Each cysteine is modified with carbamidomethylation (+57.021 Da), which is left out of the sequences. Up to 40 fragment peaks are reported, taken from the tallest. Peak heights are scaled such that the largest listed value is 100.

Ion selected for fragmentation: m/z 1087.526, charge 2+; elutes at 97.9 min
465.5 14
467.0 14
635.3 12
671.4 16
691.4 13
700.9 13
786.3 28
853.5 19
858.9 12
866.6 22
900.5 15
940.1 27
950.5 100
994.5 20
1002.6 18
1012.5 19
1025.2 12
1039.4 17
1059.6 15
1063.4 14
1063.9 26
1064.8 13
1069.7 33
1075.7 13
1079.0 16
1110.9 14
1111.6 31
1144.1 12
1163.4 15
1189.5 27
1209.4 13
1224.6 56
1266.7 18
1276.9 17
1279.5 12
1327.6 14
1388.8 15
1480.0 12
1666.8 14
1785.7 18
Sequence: (+42.01)-AEQHYDLLVIGGGSGGLACSK [highly likely]
Elemental formula: C93H148N26O32S | Share of listed intensity explained: 40% | Bond coverage: 7 of 20 | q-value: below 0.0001 | From protein: thioredoxin-disulfide reductase (NADPH) (AB1Y20_021600, A0AB34JJ53) | Species: Prymnesium parvum | Stretches of unproven order: A1-H4, G11-G15, G16-K21
Fragment matches: y6 (635.3), b5 (671.4), b6 (786.3), y11 (950.5), b8-18 (994.5), b8 (1012.5), y12 (1063.4), b9 (1111.6), b10 (1224.6), y15 (1388.8), y17 (1666.8)

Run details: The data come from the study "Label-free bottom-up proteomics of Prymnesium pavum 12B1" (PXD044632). The sample under study is from Prymnesium parvum. Sample details: strain: 12B1; material: lyophilized cell pellet; extract: tryptic peptides (urea/SDS lysate). Proteins were digested with trypsin. Measured on Orbitrap Fusion (CID). Fragments were measured at unit resolution, so match them within 0.5 m/z.